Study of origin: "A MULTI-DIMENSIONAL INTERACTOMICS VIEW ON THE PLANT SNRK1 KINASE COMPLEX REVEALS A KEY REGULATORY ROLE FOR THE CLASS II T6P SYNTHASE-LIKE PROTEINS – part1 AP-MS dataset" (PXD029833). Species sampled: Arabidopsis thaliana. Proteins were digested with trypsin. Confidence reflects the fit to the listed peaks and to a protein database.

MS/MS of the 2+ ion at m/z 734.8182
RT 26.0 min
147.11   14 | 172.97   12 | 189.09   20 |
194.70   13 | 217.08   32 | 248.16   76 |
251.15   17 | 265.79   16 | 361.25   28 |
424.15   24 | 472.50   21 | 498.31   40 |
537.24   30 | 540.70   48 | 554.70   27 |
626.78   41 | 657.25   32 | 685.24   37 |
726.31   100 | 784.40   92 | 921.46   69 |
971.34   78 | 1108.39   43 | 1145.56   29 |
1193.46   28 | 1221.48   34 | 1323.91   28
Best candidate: SESDEHGNDHLTK (confident)
Mods: none
Molecular formula: C58H89N19O26
Mass error: -0.5 ppm
Explained intensity: 73%
Backbone bonds with an ion: 7 of 12
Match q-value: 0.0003
Measured neutral mass: 1467.622 Da
Peaks accounted for:
precursor-NH3^2	726.31
y7	784.40
b9	971.34
y2	248.16
y8	921.46
b10	1108.39
y11^2	626.78
y4	498.31
b6	685.24
b11	1221.48
b2	217.08
y3	361.25
b10^2	554.70
a2	189.09
internal-HL	251.15
y1	147.11